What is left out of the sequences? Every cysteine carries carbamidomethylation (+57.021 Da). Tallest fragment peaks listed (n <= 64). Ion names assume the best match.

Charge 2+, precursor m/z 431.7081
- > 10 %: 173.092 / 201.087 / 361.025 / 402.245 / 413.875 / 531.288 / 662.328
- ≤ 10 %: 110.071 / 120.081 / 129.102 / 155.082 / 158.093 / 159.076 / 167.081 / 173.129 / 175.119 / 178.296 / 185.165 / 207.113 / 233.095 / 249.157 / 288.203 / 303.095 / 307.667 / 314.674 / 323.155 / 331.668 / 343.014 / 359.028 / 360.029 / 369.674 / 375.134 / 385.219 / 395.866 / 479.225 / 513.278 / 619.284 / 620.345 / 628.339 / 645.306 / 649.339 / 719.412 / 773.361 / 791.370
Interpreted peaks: 158.093 = y1-17, 173.092 = a2, 175.119 = y1, 201.087 = b2, 288.203 = y2, 323.155 = y5-17^2, 331.668 = y5^2, 375.134 = internal MEN, 385.219 = y3-17, 402.245 = y3, 513.278 = y4-18, 531.288 = y4, 645.306 = y5-17, 662.328 = y5, 773.361 = y6-18, 791.370 = y6
Best hit: AEMENLR (confidence 0.99)
Modified residues: none
Theoretical neutral mass: 861.4015 Da
Precursor mass error: +0.2 ppm
Intensity explained: 68%
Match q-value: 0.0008
Order not fixed by the main ion series: none

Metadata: The proteins underwent trypsin digestion. Data acquired on Orbitrap Fusion Lumos. Fragment m/z values are singly charged equivalents where a charge could be assigned, and as recorded otherwise.